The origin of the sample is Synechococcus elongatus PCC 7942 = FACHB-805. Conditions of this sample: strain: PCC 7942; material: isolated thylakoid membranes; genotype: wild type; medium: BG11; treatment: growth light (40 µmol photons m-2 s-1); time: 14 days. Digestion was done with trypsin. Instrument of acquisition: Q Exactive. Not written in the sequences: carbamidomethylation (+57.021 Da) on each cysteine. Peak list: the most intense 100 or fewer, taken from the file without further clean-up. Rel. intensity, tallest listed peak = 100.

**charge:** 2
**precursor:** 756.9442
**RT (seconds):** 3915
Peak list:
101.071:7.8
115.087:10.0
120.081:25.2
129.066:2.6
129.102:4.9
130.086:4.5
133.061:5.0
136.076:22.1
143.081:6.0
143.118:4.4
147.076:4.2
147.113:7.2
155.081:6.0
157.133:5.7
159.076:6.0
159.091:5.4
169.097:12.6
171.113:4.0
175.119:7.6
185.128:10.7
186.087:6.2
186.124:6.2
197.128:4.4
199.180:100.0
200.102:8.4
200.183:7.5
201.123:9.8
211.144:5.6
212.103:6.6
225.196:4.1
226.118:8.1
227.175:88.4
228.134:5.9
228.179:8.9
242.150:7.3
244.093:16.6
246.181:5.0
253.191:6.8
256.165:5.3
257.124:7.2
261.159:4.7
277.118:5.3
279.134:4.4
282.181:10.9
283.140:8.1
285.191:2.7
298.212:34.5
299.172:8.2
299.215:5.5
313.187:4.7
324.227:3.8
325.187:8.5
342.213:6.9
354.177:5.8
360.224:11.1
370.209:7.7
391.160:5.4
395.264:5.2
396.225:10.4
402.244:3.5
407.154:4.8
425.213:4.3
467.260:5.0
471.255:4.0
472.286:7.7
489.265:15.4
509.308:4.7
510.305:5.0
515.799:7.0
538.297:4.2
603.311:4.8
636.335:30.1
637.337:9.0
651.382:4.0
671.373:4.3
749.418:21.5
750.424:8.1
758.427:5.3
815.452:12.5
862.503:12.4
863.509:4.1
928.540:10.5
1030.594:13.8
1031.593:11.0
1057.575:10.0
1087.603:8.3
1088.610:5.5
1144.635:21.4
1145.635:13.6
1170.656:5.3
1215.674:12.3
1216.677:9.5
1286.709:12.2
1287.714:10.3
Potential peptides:
* LLAAGGPALLFENVK (near certain, 99%)
Modifications: none
Chemical formula: C71H117N17O19
Theoretical neutral mass: 1511.8712 Da
Bond coverage: 11 of 14
Protein's organism: Synechococcus elongatus
Measured neutral mass: 1511.874 Da
Ion assignments:
int AG-CO 101.071
int AA-CO 115.087
Imm-F 120.081
int AG 129.066
y1-H2O 129.102
y1-NH3 130.086
int AA 143.081
y1 147.113
int GP 155.081
int LA-CO 157.133
int PA 169.097
int LA 185.128
int AGG 186.087
a2 199.180
int AAG 200.102
a2 isotope 200.183
int GGP 212.103
int GPA 226.118
b2 227.175
b2 isotope 228.179
int EN 244.093
y2 246.181
int LAA 256.165
int AAGG 257.124
int LF 261.159
int FE 277.118
int PAL 282.181
int AGGP 283.140
b3 298.212
b3 isotope 299.215
int LAAG 313.187
y3-H2O 342.213
y3 360.224
int FEN 391.160
int PALL 395.264
y4-H2O 471.255
y4 489.265
y9^2+ 515.799
y5 636.335
y5 isotope 637.337
b8 651.382
int PALLFE 671.373
y6 749.418
y6 isotope 750.424
y7 862.503
y7 isotope 863.509
y9 1030.594
y9 isotope 1031.593
y11 1144.635
y11 isotope 1145.635
y12 1215.674
y12 isotope 1216.677
y13 1286.709
y13 isotope 1287.714